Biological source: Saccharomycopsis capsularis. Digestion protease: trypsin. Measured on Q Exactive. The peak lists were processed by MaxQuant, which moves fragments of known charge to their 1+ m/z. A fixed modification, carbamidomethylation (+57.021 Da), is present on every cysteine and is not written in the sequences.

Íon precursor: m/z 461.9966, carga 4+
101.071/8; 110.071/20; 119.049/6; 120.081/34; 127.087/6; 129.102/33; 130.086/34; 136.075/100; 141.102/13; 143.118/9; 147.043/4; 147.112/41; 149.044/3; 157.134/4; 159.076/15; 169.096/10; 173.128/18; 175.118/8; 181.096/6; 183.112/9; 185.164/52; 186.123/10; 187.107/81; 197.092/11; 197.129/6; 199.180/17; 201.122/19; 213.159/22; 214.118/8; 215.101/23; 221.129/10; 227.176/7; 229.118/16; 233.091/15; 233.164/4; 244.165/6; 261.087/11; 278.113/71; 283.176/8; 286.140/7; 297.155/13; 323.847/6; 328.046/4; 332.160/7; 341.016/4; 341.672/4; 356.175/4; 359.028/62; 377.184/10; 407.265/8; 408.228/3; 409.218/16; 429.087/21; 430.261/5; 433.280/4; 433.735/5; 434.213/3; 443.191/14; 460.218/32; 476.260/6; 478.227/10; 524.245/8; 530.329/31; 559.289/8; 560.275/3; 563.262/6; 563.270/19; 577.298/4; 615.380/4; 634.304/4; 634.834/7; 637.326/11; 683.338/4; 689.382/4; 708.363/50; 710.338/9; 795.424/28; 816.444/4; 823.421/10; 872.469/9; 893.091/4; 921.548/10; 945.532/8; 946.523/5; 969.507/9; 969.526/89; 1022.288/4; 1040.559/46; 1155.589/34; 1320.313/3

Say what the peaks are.
110.07: imm(H) | 120.08: imm(F) | 129.10: y1-H2O | 130.09: y1-NH3 | 136.08: imm(Y) | 141.10: internal AP-CO | 147.11: y1 | 169.10: internal AP | 173.13: internal VT-CO | 183.11: internal VT-H2O | 185.16: internal VI-CO | 186.12: internal NV-CO | 201.12: internal VT | 213.16: internal VI | 214.12: internal NV | 229.12: internal ID | 261.09: b2-NH3 | 278.11: b2 | 323.85: y8+++ | 377.18: b3 | 407.27: y3 | 408.23: y6++ | 460.22: b4-H2O | 476.26: y8-H2O++ | 478.23: b4 | 559.29: b5-H2O | 560.28: b5-NH3 | 563.27: internal PGHRD | 577.30: b5 | 634.83: y11++ | 710.34: internal PGHRDF | 872.47: y7 | 969.53: y8 | 1040.56: y9 | 1155.59: y10

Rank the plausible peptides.
YNVTVIDAPGHRDFIK
Estimated probability: 0.99
Other candidates: none

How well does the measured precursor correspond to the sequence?
That is an error of -0.4 ppm, since the calculated m/z is 461.9968.

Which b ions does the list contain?
b2, b3, b4 and b5.

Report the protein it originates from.
Elongation factor 1-alpha (DASC09_009800, A0AAV5QFD5, Saccharomycopsis crataegensis), residues 85 to 100.

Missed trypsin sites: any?
1 altogether: after R12.